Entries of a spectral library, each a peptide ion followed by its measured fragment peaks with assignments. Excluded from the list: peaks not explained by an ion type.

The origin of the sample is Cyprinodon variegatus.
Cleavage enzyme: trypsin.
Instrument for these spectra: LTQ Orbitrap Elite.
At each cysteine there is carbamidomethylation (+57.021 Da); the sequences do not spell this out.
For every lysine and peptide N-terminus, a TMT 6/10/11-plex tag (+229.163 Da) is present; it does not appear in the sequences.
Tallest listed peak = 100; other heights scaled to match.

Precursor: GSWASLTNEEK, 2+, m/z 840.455
159.092	6	immonium W
230.170	100	intact tag
259.197	8	a1
287.192	20	b1
346.229	24	a2
356.213	3	b2-H2O
374.224	40	b2
376.276	29	y1
487.306	4	y2-H2O
505.318	17	y2
532.308	40	a3
560.303	39	b3
603.345	14	a4
616.350	4	y3-H2O
631.339	42	b4
634.359	8	y3
690.377	16	a5
700.358	7	b5-H2O
718.371	50	b5
748.400	14	y4
803.460	9	a6
813.442	3	b6-H2O
831.454	20	b6
849.448	17	y5
932.502	11	b7
962.536	8	y6
1028.533	4	b8-H2O
1046.539	8	b8
1049.556	10	y7
1102.590	3	y8-H2O
1120.603	6	y8
1175.587	8	b9
1679.900	42	prec
Conf.: secure

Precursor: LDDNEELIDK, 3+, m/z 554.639
102.055	50	immonium E
230.171	65	intact tag
343.256	36	b1
376.277	94	y1
491.305	62	y2
573.310	64	b3
604.387	41	y3
687.355	45	b4
717.470	33	y4
816.393	100	b5
Conf.: secure

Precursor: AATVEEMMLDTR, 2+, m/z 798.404
102.055	5	immonium E
104.053	6	immonium M
112.087	2	immonium R-NH3
175.119	22	y1
229.119	3	internal VE
230.170	36	intact tag
258.156	3	y2-H2O
259.093	5	internal EE
259.140	8	y2-NH3
261.090	3	internal EM
263.089	2	internal MM
273.212	13	a1
276.167	100	y2
301.208	19	b1
344.250	7	a2
358.161	5	internal VEE
372.244	10	b2
374.168	4	y3-NH3
390.132	3	internal EEM
391.194	2	y3
455.281	2	b3-H2O
473.292	21	b3
544.366	4	a4
572.359	12	b4
635.318	2	y5
673.410	2	a5
701.403	23	b5
766.357	7	y6
802.452	8	a6
830.446	36	b6
895.395	4	y7
961.485	13	b7
1024.434	5	y8
1092.520	5	b8
1595.790	8	prec
Conf.: secure

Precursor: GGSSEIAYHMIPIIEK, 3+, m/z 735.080
110.071	78	immonium H
136.076	30	immonium Y
183.149	9	internal IP-CO
211.144	12	internal IP
230.171	29	intact tag
269.108	5	internal HM
273.137	3	internal YH-CO
301.130	5	internal YH
376.276	28	y1
505.317	22	y2
518.280	3	b4
566.286	3	b9²⁺
618.405	18	y3
619.325	11	a5
647.319	54	b5
731.485	7	y4
732.407	3	a6
760.402	39	b6
803.444	5	a7
828.540	55	y5
831.441	100	b7
941.620	6	y6
966.505	13	a8
994.502	68	b8
Conf.: secure

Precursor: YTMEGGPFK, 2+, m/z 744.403
136.076	2	immonium Y
230.170	100	intact tag
365.239	14	a1
376.276	23	y1
393.233	18	b1
466.286	6	a2
494.282	11	b2
523.343	2	y2
597.327	3	a3
607.313	2	b3-H2O
620.399	14	y3
625.326	8	b3
677.419	10	y4
726.367	4	a4
734.440	13	y5
754.365	8	b4
811.385	6	b5
840.407	3	a6
863.481	6	y6
868.407	11	b6
994.519	3	y7
1095.566	6	y8
1487.798	8	prec
Conf.: secure

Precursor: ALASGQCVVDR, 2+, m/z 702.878
101.071	5	immonium Q
112.087	8	immonium R-NH3
133.043	18	immonium C(cam)
158.093	7	y1-NH3
175.119	87	y1
230.170	100	intact tag
273.119	20	y2-NH3
273.212	34	a1
290.146	9	y2
301.207	52	b1
346.117	7	internal GQC
372.188	6	y3-NH3
386.296	10	a2
389.215	7	y3
414.291	32	b2
433.150	6	internal SGQC
485.329	28	b3
488.282	6	y4
572.361	24	b4
629.382	23	b5
729.445	17	a6
757.440	42	b6
833.393	6	y7
889.478	14	a7
917.469	20	b7
920.424	16	y8
991.463	23	y9
1104.542	25	y10
1404.744	61	prec
Conf.: secure